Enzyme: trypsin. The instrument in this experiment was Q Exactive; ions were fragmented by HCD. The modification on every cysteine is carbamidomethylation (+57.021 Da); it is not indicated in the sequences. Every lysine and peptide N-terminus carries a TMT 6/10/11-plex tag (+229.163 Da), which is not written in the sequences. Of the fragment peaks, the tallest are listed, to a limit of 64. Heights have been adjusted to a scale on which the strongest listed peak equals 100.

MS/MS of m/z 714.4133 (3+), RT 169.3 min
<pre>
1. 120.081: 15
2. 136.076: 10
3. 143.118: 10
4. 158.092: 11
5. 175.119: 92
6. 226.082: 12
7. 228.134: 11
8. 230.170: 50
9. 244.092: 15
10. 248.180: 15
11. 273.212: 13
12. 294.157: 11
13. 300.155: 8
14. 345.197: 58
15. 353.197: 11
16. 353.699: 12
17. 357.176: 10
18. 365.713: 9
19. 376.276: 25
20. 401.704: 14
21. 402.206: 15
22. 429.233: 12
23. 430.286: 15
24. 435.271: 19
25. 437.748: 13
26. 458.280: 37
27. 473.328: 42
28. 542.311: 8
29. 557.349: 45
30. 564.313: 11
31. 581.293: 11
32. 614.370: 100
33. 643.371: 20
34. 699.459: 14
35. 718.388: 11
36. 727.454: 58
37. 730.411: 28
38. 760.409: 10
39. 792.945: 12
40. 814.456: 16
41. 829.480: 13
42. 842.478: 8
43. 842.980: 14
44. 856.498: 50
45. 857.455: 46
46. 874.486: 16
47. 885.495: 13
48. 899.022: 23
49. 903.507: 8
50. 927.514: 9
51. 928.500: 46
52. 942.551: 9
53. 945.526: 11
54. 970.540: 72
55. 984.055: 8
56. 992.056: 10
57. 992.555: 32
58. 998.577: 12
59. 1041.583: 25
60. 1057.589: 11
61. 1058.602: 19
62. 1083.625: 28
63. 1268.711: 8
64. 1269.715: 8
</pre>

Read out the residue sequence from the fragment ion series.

A precursor at m/z 714.4133 with charge 3+ means a neutral mass of 2140.218 Da.

y series, reading in from the C-terminus, initial value water plus a proton (19.018):
y1 175.119: +156.101 = R
y3 435.271: +260.152 = perhaps F + L/I (order unknown)
y4 564.313: +129.042 = E
y? 874.486: +310.173 = a gap, not read here
y? 945.526: +71.040 = A
y? 1058.602: +113.076 = L/I
Taking the last y ion from MH+ leaves 1082.62 = a gap, not read here

Start at 1.007 (a proton) and follow the b series from the N-terminus:
b1 345.197: +344.190 = D with the terminal +229.16
b2 458.280: +113.083 = L/I
b3 557.349: +99.069 = V
b4 614.370: +57.021 = G
b5 727.454: +113.084 = L/I
b6 856.498: +129.044 = E
b7 970.540: +114.042 = N
b8 1083.625: +113.085 = L/I

Putting the steps together: DLVGLENLLA<310.173>E<260.152>R. This is not a full sequence. Any L could be I.

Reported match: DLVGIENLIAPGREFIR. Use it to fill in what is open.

Gap 310.173 -> PGR (310.175)
Gap 260.152 -> FI (260.152)
Total: 2140.221 Da calculated, 2140.218 Da from the precursor.

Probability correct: 99%
Fragment matches:
* 120.081 = immonium F
* 158.092 = y1-NH3
* 175.119 = y1
* 226.082 = internal-EN-H2O
* 228.134 = internal-NL
* 230.170 = whole tag
* 244.092 = internal-EN
* 300.155 = internal-GIE
* 345.197 = b1
* 357.176 = internal-IEN
* 429.233 = y7-NH3++
* 430.286 = a2
* 435.271 = y3
* 437.748 = y7++
* 458.280 = b2
* 557.349 = b3
* 564.313 = y4
* 614.370 = b4
* 643.371 = y11++
* 699.459 = a5
* 727.454 = b5
* 760.409 = y6-NH3
* 792.945 = y14++
* 842.478 = y15++
* 842.980 = y15++ isotope
* 856.498 = b6
* 857.455 = y7-NH3
* 874.486 = y7
* 899.022 = y16++
* 927.514 = b15++
* 928.500 = y8-NH3
* 942.551 = a7
* 945.526 = y8
* 970.540 = b7
* 984.055 = b16++
* 1041.583 = y9-NH3
* 1058.602 = y9
* 1083.625 = b8
* 1268.711 = y11-NH3
* 1269.715 = y11-NH3 isotope